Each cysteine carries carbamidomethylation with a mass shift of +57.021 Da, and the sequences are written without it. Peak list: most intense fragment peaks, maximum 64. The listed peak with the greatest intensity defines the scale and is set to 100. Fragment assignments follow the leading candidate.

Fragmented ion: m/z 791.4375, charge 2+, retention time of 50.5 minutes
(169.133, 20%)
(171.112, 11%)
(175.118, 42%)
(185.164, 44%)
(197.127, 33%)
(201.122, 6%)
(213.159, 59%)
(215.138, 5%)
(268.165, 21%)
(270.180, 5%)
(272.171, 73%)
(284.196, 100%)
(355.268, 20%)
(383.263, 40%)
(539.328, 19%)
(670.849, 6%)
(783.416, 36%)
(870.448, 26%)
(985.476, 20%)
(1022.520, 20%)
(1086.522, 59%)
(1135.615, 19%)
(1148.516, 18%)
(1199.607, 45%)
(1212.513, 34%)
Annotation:
175.118,y1+
272.171,y2+
539.328,y5+
783.416,y7+
870.448,y8+
985.476,y9+
1086.522,y10+
1199.607,y11+
213.159,b2+
284.196,b3+
383.263,b4+
1022.520,y10-CH4SO+
185.164,a2+
355.268,a4+
171.112,int VA
197.127,int LT-H2O
215.138,int LT
268.165,int PGI
270.180,int VAV
Ranking:
  IVAVLTDSPM(+15.99)PGIPR (99%)
Modifications: oxidation on M10 | Precursor mass error: +0.5 ppm | Matched intensity: 87% | Bond coverage: 10 of 14 | Observed mass: 1580.860 Da | Residues the ladder does not order: I1-V2, P9-M10, P11-I13

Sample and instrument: Sample details: organism: Homo sapiens; material: dental calculus (ancient). The digesting enzyme was trypsin. Instrument used: Q Exactive HF.